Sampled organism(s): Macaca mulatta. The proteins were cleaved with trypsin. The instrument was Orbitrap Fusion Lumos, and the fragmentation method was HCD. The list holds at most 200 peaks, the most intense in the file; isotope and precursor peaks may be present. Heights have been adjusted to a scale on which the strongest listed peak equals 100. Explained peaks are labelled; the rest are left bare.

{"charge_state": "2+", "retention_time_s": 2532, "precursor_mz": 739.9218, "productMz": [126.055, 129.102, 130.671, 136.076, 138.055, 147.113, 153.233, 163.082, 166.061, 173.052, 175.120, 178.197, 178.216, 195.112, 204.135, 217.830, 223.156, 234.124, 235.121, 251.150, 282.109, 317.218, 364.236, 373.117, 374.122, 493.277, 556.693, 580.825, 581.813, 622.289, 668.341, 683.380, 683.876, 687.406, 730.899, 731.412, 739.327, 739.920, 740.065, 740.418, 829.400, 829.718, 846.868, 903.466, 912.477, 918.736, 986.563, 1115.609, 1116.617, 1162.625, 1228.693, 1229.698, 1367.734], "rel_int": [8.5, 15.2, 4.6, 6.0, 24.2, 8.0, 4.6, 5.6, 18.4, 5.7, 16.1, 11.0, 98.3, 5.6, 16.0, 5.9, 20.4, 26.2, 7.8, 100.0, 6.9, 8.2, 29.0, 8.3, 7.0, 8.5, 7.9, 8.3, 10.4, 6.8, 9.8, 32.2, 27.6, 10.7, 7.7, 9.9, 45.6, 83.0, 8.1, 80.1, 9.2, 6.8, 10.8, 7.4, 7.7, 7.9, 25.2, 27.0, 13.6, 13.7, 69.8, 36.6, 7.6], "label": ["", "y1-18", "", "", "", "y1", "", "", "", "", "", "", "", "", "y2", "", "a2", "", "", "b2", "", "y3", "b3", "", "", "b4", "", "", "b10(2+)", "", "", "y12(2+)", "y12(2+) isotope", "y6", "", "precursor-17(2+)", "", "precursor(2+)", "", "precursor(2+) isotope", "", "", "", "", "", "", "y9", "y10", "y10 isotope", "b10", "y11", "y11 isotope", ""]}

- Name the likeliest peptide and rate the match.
  LHLEGNKLQELGK
Estimated probability: 99%

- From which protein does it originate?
  Leucine rich alpha-2-glycoprotein 1 (LRG1, F7HCV8), residues 253 to 265 (not unique: other genes encoding it, 1).